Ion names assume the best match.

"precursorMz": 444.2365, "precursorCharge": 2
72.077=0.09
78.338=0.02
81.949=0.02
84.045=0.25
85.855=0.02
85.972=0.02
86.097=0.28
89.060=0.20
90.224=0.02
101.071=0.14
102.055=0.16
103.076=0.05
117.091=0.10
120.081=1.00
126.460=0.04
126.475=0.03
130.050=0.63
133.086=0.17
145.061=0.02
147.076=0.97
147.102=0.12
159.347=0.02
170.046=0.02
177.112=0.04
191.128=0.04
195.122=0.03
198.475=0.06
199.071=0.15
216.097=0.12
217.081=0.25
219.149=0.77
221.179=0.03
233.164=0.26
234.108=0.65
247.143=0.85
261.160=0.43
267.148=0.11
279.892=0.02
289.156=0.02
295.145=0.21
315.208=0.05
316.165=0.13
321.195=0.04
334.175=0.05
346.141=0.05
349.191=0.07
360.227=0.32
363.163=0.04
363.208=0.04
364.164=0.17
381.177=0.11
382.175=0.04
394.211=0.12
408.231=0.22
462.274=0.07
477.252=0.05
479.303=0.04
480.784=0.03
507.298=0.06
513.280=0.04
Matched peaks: 147.076 [y1 +Q]; 234.108 [y2 +S]; 381.177 [y3 +F]; 247.143 [b2 +VF]; 360.227 [b3 +I]; 507.298 [b4 +F]; 130.050 [y1-17]; 216.097 [y2-18]; 217.081 [y2-17]; 363.163 [y3-18]; 219.149 [a2]; 479.303 [a4]; 233.164 [int(FI-28)]; 261.160 [int(FI)]; 267.148 [int(FF-28)]; 295.145 [int(FF)]; 364.164 [int(FFS-18)]; 382.175 [int(FFS)]; 84.045 [imm. Q-17]; 86.097 [imm. L/I]; 101.071 [imm. Q]; 120.081 [imm. F]
Sequence: VFIFFSQ [0.95]
Modifications: none | Molecular formula: C46H62N8O10 | Theoretical neutral mass: 886.4589 Da | Share of listed intensity explained: 76% | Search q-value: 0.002 | Protein: Uncharacterized protein (SMACR_00557, A0A8S9A5M3) | Measured neutral mass: 886.458 Da | Specificity: one end was not made by the enzyme

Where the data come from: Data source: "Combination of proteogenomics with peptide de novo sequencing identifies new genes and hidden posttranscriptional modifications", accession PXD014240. The sample was taken from Sordaria macrospora. Digestion protease: trypsin.